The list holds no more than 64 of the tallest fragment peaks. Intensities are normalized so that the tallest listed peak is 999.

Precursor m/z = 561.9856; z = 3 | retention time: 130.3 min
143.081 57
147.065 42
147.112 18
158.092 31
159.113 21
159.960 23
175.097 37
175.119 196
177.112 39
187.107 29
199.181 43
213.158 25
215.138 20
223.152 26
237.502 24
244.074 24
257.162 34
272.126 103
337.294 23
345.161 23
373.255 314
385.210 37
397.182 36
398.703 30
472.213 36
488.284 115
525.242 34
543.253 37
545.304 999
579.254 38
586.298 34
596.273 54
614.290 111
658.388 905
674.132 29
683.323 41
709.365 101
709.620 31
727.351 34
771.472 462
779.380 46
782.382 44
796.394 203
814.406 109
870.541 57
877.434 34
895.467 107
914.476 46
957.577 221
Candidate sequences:
#1 GAGGTAQALSVLIGDVVR (75%)
#2 AAGGTGQALSVLIGDVVR (10%)
Neutral mass: 1682.935 Da
Marked peaks for the leading candidate:
mz,ion
545.304,y5
658.388,y6
771.472,y7
373.255,y3
957.577,y9
796.394,b10-18
175.119,y1
488.284,y4
614.290,b8
814.406,b10
895.467,b11-18
272.126,int. GDV
709.365,b9-18
870.541,y8
596.273,b8-18
543.253,b7
385.210,int. IGDV
397.182,b6-18
525.242,b7-18
586.298,a8
257.162,y2-17
158.092,a3
187.107,int. SV
213.158,int. VL
159.113,int. SV-28

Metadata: Experimental condition: organism: Methanomassiliicoccus luminyensis; strain: DSM 25720; material: cells; extract: whole cell extract; time: 10 days growth. The digest was prepared with trypsin. Instrument and fragmentation method: Q Exactive, HCD.